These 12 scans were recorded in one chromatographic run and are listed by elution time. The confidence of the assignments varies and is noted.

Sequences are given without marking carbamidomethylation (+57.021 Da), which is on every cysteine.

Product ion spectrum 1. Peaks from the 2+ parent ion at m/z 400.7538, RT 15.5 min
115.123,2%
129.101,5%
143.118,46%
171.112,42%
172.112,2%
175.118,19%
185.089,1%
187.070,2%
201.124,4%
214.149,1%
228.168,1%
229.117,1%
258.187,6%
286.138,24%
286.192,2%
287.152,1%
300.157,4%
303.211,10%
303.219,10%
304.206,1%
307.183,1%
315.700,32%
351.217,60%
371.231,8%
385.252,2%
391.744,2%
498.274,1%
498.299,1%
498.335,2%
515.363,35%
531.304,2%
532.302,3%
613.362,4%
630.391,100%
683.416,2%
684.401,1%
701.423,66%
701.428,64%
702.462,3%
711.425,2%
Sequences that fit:
* VADLVKR (0.80)
Ion assignments: [(143.118, "a(2)"), (171.112, "b(2)"), (172.112, "b(2) iso1"), (175.118, "y(1)"), (187.070, "internal AD"), (201.124, "internal DL-CO"), (228.168, "internal VK"), (229.117, "internal DL"), (258.187, "y(4)++"), (286.138, "b(3)"), (300.157, "internal ADL"), (303.211, "y(2)"), (307.183, "y(5)-NH3++"), (315.700, "y(5)++"), (351.217, "y(6)++"), (385.252, "y(3)-NH3"), (391.744, "parent-H2O++"), (498.335, "y(4)-NH3"), (515.363, "y(4)"), (613.362, "y(5)-NH3"), (630.391, "y(5)"), (683.416, "y(6)-H2O"), (684.401, "y(6)-NH3"), (701.428, "y(6)")]

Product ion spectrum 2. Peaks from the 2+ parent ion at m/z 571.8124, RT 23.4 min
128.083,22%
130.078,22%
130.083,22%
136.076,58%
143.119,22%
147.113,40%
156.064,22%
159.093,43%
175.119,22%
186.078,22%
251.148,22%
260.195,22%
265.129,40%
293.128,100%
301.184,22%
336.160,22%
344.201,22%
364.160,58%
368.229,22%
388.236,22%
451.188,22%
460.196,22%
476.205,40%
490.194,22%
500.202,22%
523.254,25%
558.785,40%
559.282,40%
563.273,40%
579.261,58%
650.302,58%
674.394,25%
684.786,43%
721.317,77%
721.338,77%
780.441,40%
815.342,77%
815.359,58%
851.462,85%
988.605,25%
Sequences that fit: not identified

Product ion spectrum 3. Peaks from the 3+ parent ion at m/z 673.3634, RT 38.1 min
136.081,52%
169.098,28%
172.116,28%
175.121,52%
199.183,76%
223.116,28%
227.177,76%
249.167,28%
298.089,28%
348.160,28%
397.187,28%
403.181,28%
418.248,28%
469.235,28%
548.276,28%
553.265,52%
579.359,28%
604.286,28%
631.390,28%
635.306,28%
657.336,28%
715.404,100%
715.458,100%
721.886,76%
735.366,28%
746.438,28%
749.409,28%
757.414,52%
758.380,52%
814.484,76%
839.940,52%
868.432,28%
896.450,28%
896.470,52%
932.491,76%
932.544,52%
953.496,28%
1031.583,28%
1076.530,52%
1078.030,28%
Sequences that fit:
* ILLYSGDQDAKVPLTQTR (0.85)
Explained intensity: 39%
Ion assignments: [(175.121, "y(1)"), (199.183, "a(2)"), (227.177, "b(2)"), (715.404, "y(6)"), (749.409, "y(14)-H2O++"), (757.414, "b(14)++"), (758.380, "y(14)++"), (814.484, "y(7)"), (839.940, "y(15)++"), (896.470, "y(16)++"), (1076.530, "b(10)")]

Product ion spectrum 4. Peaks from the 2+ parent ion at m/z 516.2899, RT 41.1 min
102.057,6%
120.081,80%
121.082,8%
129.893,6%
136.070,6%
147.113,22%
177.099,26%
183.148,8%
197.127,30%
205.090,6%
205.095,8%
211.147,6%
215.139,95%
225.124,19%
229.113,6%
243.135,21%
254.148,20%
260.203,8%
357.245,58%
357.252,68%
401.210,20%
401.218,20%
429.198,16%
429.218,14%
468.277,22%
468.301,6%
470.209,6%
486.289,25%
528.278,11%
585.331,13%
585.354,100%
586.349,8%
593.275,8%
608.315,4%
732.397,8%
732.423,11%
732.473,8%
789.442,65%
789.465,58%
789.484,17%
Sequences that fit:
* ELGFVEPLK (0.95)
Explained intensity: 67%; Protein match: GDSL esterase/lipase (VitviT2T_000615, A0ABY9BCZ8); Residues: 295-303
Ion assignments: [(102.057, "a(1)"), (120.081, "Imm-F"), (121.082, "Imm-F iso1"), (147.113, "y(1)"), (177.099, "internal GF-CO"), (183.148, "internal PL-CO"), (205.095, "internal GF"), (211.147, "internal PL"), (215.139, "a(2)"), (225.124, "b(2)-H2O"), (229.113, "internal VE"), (243.135, "b(2)"), (260.203, "y(2)"), (357.252, "y(3)"), (429.218, "b(4)-H2O"), (468.277, "y(4)-H2O"), (486.289, "y(4)"), (528.278, "b(5)-H2O"), (585.354, "y(5)"), (586.349, "y(5) iso1"), (732.423, "y(6)"), (789.442, "y(7)")]

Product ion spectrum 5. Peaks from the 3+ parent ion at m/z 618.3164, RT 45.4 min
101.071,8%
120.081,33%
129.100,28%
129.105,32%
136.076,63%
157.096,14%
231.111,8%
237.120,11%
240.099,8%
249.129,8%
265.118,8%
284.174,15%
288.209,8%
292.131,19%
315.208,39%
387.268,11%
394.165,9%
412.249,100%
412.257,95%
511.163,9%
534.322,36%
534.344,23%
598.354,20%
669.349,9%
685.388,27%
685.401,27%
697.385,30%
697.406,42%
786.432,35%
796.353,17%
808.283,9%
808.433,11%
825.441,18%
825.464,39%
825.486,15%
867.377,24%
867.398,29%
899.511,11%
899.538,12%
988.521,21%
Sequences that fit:
* GVFTYEQEITSSVPPAK (0.90)
Explained intensity: 39%; Protein match: Major allergen Pru av 1 (PRUA1_10, A0A438DX05); Residues: 2-18
Ion assignments: [(101.071, "Imm-Q"), (120.081, "Imm-F"), (129.100, "a(2)"), (136.076, "Imm-Y"), (157.096, "b(2)"), (315.208, "y(3)"), (394.165, "internal TYE"), (412.257, "y(4)"), (598.354, "y(6)"), (685.388, "y(7)"), (786.432, "y(8)"), (899.511, "y(9)")]
Likely also present: QHGLDTSGAYQYFVLR (3+), giving y(3) 387.268, y(4) 534.344, y(5) 697.406, b(8) 796.353, y(6) 825.464, b(9) 867.398, y(7) 988.521

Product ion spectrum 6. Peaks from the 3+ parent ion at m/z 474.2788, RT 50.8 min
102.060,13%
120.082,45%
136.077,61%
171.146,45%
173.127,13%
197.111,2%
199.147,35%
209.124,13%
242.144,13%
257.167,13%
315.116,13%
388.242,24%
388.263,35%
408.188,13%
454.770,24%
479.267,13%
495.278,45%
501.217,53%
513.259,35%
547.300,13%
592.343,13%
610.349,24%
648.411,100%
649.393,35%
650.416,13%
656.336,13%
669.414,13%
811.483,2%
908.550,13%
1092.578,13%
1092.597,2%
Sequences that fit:
* VVLSNPYFILQK (0.75)
Ion assignments: [(120.082, "Imm-F"), (136.077, "Imm-Y"), (171.146, "a(2)"), (199.147, "b(2)"), (257.167, "y(2)-H2O"), (388.263, "y(3)"), (454.770, "y(7)++"), (592.343, "b(6)-H2O"), (610.349, "b(6)"), (648.411, "y(5)"), (811.483, "y(6)"), (908.550, "y(7)"), (1092.578, "y(9)-NH3")]

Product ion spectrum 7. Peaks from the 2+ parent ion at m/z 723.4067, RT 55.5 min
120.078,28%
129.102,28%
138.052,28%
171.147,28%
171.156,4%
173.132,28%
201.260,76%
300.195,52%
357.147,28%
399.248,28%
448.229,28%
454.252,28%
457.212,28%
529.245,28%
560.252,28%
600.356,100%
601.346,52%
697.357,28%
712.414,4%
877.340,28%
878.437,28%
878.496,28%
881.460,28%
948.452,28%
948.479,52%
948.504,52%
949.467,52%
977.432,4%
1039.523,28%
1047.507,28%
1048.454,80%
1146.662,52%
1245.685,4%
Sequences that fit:
* SLVVVAYNPLGWK (0.80)
Ion assignments: [(129.102, "y(1)-H2O"), (173.132, "a(2)"), (300.195, "b(3)"), (399.248, "b(4)"), (448.229, "internal VAYN"), (454.252, "internal PLGW"), (600.356, "y(5)"), (697.357, "y(6)-NH3"), (948.504, "y(8)"), (1146.662, "y(10)"), (1245.685, "y(11)")]

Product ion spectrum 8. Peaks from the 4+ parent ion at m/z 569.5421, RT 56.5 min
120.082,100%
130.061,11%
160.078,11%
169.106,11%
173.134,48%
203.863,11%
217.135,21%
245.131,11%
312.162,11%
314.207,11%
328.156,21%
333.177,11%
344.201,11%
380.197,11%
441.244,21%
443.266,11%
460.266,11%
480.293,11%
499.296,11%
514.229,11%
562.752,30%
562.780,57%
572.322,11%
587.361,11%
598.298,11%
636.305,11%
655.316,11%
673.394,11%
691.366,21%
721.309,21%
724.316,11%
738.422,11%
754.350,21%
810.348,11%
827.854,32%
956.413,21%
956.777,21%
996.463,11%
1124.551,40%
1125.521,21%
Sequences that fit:
* MTPFTLIVTFPAGATEGHAEGK (0.90)
Explained intensity: 40%
Ion assignments: [(120.082, "Imm-F"), (314.207, "internal IVT"), (333.177, "y(3)"), (514.229, "y(11)++"), (562.780, "y(12)++"), (598.298, "y(6)"), (636.305, "y(13)++"), (691.366, "b(6)"), (810.348, "y(8)-H2O"), (956.413, "y(10)"), (1124.551, "y(12)")]

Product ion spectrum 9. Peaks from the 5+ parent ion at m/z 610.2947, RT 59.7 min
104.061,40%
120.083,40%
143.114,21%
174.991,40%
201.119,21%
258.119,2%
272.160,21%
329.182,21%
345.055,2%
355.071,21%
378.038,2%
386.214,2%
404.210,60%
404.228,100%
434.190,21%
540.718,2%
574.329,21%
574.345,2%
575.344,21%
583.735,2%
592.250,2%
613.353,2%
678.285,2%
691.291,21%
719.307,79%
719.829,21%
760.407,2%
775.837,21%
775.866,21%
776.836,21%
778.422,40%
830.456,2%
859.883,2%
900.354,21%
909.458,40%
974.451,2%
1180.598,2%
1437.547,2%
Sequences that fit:
* DSEGHGTHTASTAAGGLVSMASLMGFGLGTAR (0.90)
Explained intensity: 54%
Ion assignments: [(120.083, "Imm-F"), (201.119, "internal SL"), (272.160, "internal ASL"), (329.182, "y(3)-H2O"), (386.214, "y(4)-H2O"), (404.228, "y(4)"), (540.718, "b(11)++"), (574.329, "y(6)"), (719.307, "b(16)++"), (760.407, "y(8)-H2O"), (775.837, "b(17)++"), (778.422, "y(8)"), (859.883, "b(19)-H2O++"), (909.458, "y(9)"), (1180.598, "y(12)"), (1437.547, "b(16)")]

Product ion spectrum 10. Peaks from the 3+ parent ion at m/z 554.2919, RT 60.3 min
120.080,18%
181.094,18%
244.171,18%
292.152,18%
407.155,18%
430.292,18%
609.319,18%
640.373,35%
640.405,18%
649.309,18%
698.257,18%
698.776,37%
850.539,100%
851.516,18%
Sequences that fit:
* YQYQDIPIPWLPK (0.30)
* YQYQDIPLPWLPK (0.30)
I/L variants: identical fragment masses.
Ion assignments (best match): [(244.171, "y(2)"), (407.155, "internal YQD"), (640.373, "y(5)"), (698.257, "b(5)"), (850.539, "y(7)")]

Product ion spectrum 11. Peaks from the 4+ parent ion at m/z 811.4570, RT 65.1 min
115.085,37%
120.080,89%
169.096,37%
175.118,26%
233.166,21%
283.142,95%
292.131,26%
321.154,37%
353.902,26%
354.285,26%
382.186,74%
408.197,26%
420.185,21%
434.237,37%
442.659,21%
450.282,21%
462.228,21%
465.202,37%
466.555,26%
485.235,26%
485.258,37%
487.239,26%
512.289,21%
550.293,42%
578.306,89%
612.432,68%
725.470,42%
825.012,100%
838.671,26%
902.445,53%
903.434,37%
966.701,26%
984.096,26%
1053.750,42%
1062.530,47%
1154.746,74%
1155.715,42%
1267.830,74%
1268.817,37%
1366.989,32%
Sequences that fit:
* IFM(ox)GLPASSAAAGSGFIPANVLTSQILPVIKR (0.90)
Explained intensity: 58%
Ion assignments: [(120.080, "Imm-F"), (169.096, "internal PA"), (175.118, "y(1)"), (233.166, "a(2)"), (283.142, "internal PAN"), (292.131, "internal SGF"), (408.197, "b(3)"), (465.202, "b(4)"), (485.235, "internal PASSAA"), (578.306, "b(5)"), (612.432, "y(5)"), (825.012, "y(15)++"), (902.445, "b(9)-H2O"), (903.434, "b(9)-H2O iso1"), (1062.530, "b(11)"), (1154.746, "y(10)"), (1267.830, "y(11)"), (1268.817, "y(11) iso1")]

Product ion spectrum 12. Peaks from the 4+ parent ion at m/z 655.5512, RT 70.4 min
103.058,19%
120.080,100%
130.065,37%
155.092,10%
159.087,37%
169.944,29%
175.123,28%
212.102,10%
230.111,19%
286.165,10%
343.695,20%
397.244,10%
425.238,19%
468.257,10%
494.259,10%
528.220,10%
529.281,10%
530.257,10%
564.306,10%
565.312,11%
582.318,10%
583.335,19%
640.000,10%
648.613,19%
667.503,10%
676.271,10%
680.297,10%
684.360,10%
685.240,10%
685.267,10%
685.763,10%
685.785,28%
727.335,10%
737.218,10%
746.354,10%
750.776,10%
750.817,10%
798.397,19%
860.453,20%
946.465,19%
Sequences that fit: no confident match

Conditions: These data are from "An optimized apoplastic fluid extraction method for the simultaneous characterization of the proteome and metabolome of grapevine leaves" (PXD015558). Taxon: Vitis vinifera. The study optimises a vacuum-infiltration-centrifugation method to extract apoplastic fluid from grapevine leaves for simultaneous proteome and metabolome profiling. Two cultivars, Trincadeira and Regent, were sampled from clonal plants. Proteins were fractionated by 1D gel and digested in-gel. Conditions of this sample: material: leaf apoplastic fluid; extract: apoplastic proteins, methanol/ammonium acetate precipitated, in-gel trypsin digest. Digest: trypsin. These spectra were measured on TripleTOF 6600.